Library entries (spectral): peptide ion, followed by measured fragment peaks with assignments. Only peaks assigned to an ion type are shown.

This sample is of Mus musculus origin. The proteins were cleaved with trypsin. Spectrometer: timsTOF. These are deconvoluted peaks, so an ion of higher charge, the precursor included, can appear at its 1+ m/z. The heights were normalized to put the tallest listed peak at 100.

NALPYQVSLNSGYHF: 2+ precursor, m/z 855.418
120.081 Th / 100 [immonium F]
136.075 Th / 42 [immonium Y]
158.092 Th / 31 [a2]
186.087 Th / 58 [b2]
281.160 Th / 12 [b3-H2O]
282.143 Th / 23 [b3-NH3]
299.171 Th / 57 [b3]
303.145 Th / 23 [y2]
389.179 Th / 31 [int PYQ]
488.248 Th / 10 [int PYQV]
610.262 Th / 12 [y5]
724.298 Th / 14 [y6]
837.388 Th / 10 [y7]
924.421 Th / 40 [y8]
1023.491 Th / 25 [y9]
1134.527 Th / 10 [y10-NH3]
1151.547 Th / 15 [y10]
1411.664 Th / 90 [y12]
1524.747 Th / 9 [y13]
Conf.: 0.99

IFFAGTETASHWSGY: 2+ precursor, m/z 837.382
120.081 Th / 100 [immonium F]
136.075 Th / 35 [immonium Y]
159.091 Th / 9 [immonium W]
182.081 Th / 6 [y1]
191.118 Th / 8 [int FA-CO]
219.113 Th / 8 [int FA]
233.164 Th / 58 [a2]
261.159 Th / 62 [b2]
267.149 Th / 8 [int FF-CO]
276.134 Th / 8 [int FAG]
295.141 Th / 8 [int FF]
324.146 Th / 7 [int HW]
366.180 Th / 5 [int FFA]
408.227 Th / 14 [b3]
649.267 Th / 10 [y5]
736.301 Th / 6 [y6]
807.346 Th / 5 [y7]
908.385 Th / 8 [y8]
1195.503 Th / 18 [y11]
1266.540 Th / 8 [y12]
1413.603 Th / 6 [y13]
Conf.: 0.99